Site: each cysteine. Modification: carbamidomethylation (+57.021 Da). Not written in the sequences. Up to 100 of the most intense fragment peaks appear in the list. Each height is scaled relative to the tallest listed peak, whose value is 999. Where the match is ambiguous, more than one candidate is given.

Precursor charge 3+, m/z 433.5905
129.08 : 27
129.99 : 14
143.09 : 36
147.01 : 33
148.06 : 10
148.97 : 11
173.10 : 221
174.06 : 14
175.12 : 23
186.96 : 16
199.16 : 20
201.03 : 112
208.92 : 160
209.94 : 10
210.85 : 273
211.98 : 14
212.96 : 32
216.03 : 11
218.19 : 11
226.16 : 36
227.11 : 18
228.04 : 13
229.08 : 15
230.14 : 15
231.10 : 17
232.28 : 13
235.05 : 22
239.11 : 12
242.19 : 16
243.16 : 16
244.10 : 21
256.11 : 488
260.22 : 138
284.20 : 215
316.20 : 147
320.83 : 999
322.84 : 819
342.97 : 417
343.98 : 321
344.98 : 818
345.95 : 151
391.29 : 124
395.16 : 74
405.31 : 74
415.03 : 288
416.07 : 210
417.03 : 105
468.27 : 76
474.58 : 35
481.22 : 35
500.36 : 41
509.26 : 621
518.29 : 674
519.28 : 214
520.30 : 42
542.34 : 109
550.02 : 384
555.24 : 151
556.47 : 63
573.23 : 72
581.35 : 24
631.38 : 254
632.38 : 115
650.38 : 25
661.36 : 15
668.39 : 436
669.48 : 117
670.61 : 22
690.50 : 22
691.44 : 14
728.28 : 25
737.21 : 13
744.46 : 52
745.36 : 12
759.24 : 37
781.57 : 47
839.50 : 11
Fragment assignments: 147.01 y1 +K; 260.22 y2 +L; 518.29 y4 +EE; 631.38 y5 +L; 316.20 y5²⁺; 744.46 y6 +L; 550.02 y9²⁺ +KPE; 201.03 b2 +SI; 555.24 b5 +KPE; 668.39 b6 +L; 781.57 b7 +L; 391.29 b7²⁺; 129.08 y1-H2O; 500.36 y4-H2O; 650.38 b6-H2O; 173.10 a2; 519.28 y4 M+1; 632.38 y5 M+1; 669.48 b6 M+1; 745.36 y6 M+1
Peptide candidates:
* SIKPELLEELK: 99%
Formula: C59H103N13O19; Mass error: +0.3 ppm; Observed mass: 1297.750 Da; Specificity: one end was not made by the enzyme; Residues whose order the peaks leave open: S1-I2, K3-E5

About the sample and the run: The biological source of the sample is Populus tremula x Populus alba. Recorded for this sample: strain: INRA 717-1B4; material: leaf; extract: chitin bead affinity pull-down, SDS-PAGE gel slice in-gel tryptic digest. The protease used was trypsin. Measured on LTQ Orbitrap Velos. Fragment tolerance: 0.5 m/z.